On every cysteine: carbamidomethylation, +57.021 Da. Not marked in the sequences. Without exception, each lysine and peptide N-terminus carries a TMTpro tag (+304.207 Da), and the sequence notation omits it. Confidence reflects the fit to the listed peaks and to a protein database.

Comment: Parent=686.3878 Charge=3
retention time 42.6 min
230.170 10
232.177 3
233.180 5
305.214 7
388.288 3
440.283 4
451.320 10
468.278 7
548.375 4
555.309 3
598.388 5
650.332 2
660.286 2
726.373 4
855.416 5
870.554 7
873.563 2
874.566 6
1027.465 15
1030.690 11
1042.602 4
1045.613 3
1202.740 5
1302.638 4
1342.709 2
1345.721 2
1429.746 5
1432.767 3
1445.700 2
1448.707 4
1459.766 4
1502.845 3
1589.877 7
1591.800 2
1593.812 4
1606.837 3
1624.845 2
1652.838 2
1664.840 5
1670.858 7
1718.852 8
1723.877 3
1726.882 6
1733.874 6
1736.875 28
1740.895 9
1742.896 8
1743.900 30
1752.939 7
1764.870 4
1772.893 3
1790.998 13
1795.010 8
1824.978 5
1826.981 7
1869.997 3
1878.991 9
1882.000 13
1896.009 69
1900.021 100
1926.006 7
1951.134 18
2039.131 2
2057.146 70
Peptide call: YSGNEGDKFK
Assignment confidence: 90%
Elemental formula: C74[13C]21H148N16[15N]6O27
Backbone bonds with an ion: 7 of 9
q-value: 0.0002
Precursor neutral mass: 2056.142 Da
Residues whose order the peaks leave open: G3-N4, G6-D7
Fragment ions: 451.320: y1+, 598.388: y2+, 1030.690: y3+, 1202.740: y5+, 1502.845: y8+, 1589.877: y9+, 468.278: b1+, 555.309: b2+, 726.373: b4+, 855.416: b5+, 1027.465: b7+, 1459.766: b8+, 1606.837: b9+, 440.283: a1+, 2057.146: prec+, 305.214: intact tag

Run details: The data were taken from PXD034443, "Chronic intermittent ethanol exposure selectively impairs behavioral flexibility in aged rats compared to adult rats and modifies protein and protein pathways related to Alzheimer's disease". Biological source: Rattus norvegicus. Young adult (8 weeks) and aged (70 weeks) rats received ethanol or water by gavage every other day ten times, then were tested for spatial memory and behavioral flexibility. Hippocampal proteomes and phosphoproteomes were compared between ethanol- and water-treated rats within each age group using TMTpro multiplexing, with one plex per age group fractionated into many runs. Peptides were generated by digestion with trypsin. Data were collected on Q Exactive HF.